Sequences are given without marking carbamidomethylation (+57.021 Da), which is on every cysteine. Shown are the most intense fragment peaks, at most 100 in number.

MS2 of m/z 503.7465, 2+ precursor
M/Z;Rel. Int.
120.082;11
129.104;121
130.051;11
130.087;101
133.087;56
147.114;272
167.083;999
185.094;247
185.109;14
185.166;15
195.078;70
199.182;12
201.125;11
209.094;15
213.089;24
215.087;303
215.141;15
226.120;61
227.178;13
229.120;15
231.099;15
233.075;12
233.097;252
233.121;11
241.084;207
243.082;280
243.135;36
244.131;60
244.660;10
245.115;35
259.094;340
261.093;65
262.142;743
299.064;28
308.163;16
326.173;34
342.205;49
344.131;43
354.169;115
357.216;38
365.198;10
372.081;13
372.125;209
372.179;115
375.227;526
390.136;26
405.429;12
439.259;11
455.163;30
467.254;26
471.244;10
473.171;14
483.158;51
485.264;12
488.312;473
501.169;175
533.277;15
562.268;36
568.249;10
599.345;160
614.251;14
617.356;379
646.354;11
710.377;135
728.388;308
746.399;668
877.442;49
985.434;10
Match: EMEELLDK
Posterior probability: 99%
PTMs: none
Calculated mass: 1005.4689 Da
Bond coverage: 7 of 7
Protein match: Coiled-coil domain-containing protein 102B (CCDC102B, Q68D86)
Protein positions: 389-396
Taxon: Homo sapiens
Precursor neutral mass: 1005.478 Da
Ion assignments:
y1: 147.11
y2: 262.14
y3: 375.23
y4: 488.31
y4(2+): 244.66
y5: 617.36
y6: 746.40
y7: 877.44
b2: 261.09
b3: 390.14
y1-H2O: 129.10
y1-NH3: 130.09
y2-H2O: 244.13
y2-NH3: 245.12
y3-H2O: 357.22
y5-H2O: 599.35
y6-H2O: 728.39
b2-H2O: 243.08
b3-H2O: 372.13
b4-H2O: 501.17
b5-H2O: 614.25
a2: 233.10
LL-CO internal: 199.18
LD-CO internal: 201.13
EL-CO internal: 215.14
LL internal: 227.18
LD internal: 229.12
EE-CO internal: 231.10
EE-H2O internal: 241.08
EL internal: 243.14
EE internal: 259.09
LLD internal: 342.21
EEL-H2O internal: 354.17
EEL internal: 372.18
EELL internal: 485.26

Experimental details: Taxonomy: Homo sapiens. The proteins underwent trypsin digestion. MS2 fragmentation method: HCD.